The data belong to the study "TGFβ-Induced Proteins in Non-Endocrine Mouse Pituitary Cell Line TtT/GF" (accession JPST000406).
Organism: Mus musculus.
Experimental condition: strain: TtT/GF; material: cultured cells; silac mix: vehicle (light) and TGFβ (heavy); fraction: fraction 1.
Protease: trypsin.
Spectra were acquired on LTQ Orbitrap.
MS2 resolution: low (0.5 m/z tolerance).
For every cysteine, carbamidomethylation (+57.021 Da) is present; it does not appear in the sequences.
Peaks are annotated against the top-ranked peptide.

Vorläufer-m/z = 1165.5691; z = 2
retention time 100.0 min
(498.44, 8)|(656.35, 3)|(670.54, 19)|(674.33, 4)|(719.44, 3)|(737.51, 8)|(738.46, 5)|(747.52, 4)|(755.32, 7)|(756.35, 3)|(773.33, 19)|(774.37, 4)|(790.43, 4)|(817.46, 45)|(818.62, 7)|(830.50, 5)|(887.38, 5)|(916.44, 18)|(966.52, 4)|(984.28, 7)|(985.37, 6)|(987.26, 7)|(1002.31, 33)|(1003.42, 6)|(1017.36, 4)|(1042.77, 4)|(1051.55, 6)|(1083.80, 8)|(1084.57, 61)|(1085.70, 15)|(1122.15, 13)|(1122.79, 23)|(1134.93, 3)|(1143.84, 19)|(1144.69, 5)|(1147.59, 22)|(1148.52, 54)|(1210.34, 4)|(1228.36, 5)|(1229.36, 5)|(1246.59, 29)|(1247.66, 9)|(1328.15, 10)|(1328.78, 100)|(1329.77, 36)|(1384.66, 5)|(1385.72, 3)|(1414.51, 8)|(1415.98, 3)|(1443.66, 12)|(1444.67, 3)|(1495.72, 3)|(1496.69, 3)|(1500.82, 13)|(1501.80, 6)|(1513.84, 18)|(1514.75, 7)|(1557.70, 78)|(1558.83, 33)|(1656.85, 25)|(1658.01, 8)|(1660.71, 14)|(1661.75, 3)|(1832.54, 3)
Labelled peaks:
mz,ion
498.44,y4
656.35,b6-H2O
670.54,y6
674.33,b6
755.32,b7-H2O
773.33,b7
774.37,b7 isotope
817.46,y7
818.62,y7 isotope
830.50,b8
887.38,b9
916.44,y8
984.28,b10-H2O
1002.31,b10
1003.42,b10 isotope
1051.55,y20++
1084.57,y10
1085.70,y10 isotope
1246.59,b12
1247.66,b12 isotope
1328.78,y12
1329.77,y12 isotope
1414.51,b14
1443.66,y13
1444.67,y13 isotope
1495.72,b15-H2O
1500.82,y14
1501.80,y14 isotope
1513.84,b15
1514.75,b15 isotope
1557.70,y15
1558.83,y15 isotope
1656.85,y16
1658.01,y16 isotope
1660.71,b16
1661.75,b16 isotope
Rank 1: VEESTQVGGDPFPAVFGDFLGR[Label:13C(6)] (confident, 99%)
Explained intensity: 74%
Backbone bonds with an ion: 11 of 21
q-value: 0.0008
Protein match: Filamin-C (Flnc, Q8VHX6)
Residues: 2208-2229
Species: Mus musculus
Precursor neutral mass: 2329.124 Da